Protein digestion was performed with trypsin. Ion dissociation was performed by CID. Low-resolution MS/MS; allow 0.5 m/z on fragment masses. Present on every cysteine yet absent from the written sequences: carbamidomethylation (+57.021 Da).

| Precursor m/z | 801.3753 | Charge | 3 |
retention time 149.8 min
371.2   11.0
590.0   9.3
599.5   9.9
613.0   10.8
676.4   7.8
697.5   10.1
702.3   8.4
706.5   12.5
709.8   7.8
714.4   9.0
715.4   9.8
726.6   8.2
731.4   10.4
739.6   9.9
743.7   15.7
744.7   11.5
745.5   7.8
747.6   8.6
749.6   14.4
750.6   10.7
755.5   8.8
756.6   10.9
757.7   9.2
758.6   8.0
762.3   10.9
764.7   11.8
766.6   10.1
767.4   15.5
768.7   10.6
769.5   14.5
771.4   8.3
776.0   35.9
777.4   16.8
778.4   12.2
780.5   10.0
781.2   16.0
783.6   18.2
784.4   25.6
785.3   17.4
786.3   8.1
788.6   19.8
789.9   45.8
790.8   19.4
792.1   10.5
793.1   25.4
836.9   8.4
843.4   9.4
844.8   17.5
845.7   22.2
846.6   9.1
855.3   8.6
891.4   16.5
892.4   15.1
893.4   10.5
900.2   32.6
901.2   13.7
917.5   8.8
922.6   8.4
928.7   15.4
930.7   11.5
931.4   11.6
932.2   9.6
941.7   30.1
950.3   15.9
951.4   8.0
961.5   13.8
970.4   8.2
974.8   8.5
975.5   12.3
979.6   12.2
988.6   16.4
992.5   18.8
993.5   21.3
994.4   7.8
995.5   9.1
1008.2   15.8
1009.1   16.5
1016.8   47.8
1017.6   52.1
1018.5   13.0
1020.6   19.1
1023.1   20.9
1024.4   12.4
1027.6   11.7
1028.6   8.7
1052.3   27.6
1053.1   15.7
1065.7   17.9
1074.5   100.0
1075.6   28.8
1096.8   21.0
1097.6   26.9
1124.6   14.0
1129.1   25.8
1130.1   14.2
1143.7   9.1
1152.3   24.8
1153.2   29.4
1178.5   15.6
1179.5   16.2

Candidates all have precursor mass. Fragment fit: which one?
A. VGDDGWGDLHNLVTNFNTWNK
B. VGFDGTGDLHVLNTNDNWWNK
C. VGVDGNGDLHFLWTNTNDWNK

C fits best.

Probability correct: 99%
Peak assignments:
mz,ion
371.2,b4
613.0,b12^2
676.4,y5
714.4,b8
756.6,b14^2
777.4,y6
788.6,y12^2
891.4,y7
992.5,y8
1016.8,y17^2
1178.5,y9